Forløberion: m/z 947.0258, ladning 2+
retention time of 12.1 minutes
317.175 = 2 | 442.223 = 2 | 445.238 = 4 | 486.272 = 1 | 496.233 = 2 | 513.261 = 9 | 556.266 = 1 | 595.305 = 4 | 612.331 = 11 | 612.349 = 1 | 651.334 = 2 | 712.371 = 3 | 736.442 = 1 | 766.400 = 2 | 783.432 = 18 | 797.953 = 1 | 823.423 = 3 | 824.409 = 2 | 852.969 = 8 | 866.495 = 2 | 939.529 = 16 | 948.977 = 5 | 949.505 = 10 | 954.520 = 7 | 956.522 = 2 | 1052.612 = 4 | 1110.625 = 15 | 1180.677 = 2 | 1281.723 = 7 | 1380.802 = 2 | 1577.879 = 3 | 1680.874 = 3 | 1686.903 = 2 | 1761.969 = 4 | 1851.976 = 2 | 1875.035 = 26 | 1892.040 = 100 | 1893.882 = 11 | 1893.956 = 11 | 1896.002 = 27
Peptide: VLDNAVTQIRPLQQQGI
ID confidence: 99%
Calculated mass: 1892.0480 Da | Cleavages seen: 12 of 16 | Observed mass: 1892.037 Da | Peptide ends: one end was not made by the enzyme | Order not fixed by the main ion series: V1-L2, D3-N4, P11-Q13
Matched peaks: y3 at 317.18, b4 at 442.22, y4 at 445.24, b5-NH3 at 496.23, b5 at 513.26, y5-NH3 at 556.27, b6-NH3 at 595.31, b6 at 612.33, y7-NH3 at 766.40, y7 at 783.43, b8-H2O at 823.42, b8-NH3 at 824.41, b15^2+ at 852.97, y8 at 939.53, b9 at 954.52, y9 at 1052.61, b10 at 1110.63, y10 at 1180.68, y11 at 1281.72, y12 at 1380.80, y15 at 1680.87, b15-H2O at 1686.90, b16 at 1761.97

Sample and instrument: The digest was prepared with trypsin. Fragmentation was carried out by CID, with timsTOF Pro as the instrument.